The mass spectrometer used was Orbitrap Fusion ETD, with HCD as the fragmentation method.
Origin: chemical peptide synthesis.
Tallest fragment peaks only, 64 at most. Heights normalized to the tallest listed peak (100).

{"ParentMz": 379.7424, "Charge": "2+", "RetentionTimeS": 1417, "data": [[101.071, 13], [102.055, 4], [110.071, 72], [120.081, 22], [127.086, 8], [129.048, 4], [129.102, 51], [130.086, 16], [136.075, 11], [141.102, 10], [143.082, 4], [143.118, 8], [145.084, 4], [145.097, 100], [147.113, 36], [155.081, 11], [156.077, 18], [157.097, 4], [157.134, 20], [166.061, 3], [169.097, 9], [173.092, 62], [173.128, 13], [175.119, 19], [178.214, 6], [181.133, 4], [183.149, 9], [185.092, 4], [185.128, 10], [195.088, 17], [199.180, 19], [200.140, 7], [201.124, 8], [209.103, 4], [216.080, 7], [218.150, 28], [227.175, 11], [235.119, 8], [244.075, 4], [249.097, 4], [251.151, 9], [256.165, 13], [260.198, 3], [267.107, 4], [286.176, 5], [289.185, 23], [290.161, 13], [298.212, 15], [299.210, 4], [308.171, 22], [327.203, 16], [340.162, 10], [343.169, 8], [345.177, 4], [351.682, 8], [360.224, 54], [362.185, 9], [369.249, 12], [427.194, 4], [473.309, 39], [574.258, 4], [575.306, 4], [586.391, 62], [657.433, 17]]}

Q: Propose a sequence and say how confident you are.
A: TALIAAAK
Reliability: high

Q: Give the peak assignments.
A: y(1) = 147.113 | y(2) = 218.150 | y(3) = 289.185 | y(4) = 360.224 | y(5) = 473.309 | y(6) = 586.391 | y(7) = 657.433 | b(2) = 173.092 | b(3) = 286.176 | y(1)-H2O = 129.102 | y(1)-NH3 = 130.086 | y(2)-H2O = 200.140 | y(2)-NH3 = 201.124 | b(2)-H2O = 155.081 | a(2) = 145.097 | int AA = 143.082 | int AL-CO = 157.134 | int AL = 185.128 | int LI-CO = 199.180 | int LI = 227.175 | int IAA = 256.165 | int ALI = 298.212 | int IAAA = 327.203 | int ALIA = 369.249 | int ALI isotope = 299.210

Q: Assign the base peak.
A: The m/z 145.097 peak is a(2), meaning the first 2 residues (TA), charge 1+, minus CO.